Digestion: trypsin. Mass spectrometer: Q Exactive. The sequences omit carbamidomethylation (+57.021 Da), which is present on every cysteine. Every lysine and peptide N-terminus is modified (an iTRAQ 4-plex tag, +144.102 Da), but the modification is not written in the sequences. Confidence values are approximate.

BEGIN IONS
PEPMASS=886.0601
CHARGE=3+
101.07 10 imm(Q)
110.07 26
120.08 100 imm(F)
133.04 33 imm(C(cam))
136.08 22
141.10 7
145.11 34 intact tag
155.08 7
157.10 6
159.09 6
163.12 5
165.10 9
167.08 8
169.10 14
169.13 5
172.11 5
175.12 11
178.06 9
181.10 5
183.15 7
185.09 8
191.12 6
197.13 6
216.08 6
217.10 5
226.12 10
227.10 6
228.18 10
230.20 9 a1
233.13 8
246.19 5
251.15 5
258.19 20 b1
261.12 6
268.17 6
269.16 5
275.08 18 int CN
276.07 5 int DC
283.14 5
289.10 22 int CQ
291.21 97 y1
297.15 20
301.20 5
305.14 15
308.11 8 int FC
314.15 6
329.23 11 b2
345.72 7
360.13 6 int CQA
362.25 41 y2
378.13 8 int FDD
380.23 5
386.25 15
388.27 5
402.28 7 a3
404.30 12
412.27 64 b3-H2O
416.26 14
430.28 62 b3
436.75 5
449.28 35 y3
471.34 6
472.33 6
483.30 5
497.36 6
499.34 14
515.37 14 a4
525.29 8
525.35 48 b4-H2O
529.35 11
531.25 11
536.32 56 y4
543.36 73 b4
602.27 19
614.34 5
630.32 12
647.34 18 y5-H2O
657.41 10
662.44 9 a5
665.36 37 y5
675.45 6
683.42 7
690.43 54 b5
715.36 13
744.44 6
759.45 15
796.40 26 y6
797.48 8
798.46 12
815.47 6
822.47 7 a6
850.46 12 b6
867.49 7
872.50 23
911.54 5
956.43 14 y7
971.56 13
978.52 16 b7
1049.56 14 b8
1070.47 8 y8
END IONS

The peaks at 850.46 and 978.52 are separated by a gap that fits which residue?
With a residue mass of 128.06, glutamine (Q) matches the gap of 128.06.

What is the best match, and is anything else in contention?
1. LATIFCQAFDDCNCMESSAK 99%

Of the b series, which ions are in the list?
b1, b2, b3, b4, b5, b6, b7 and b8.

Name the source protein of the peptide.
Dynein axonemal heavy chain 17 (Dnah17, Q69Z23), residues 501 to 520.

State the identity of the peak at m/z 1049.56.
Peak m/z 1049.56 -> b8: the first 8 residues (LATIFCQA), charge 1+.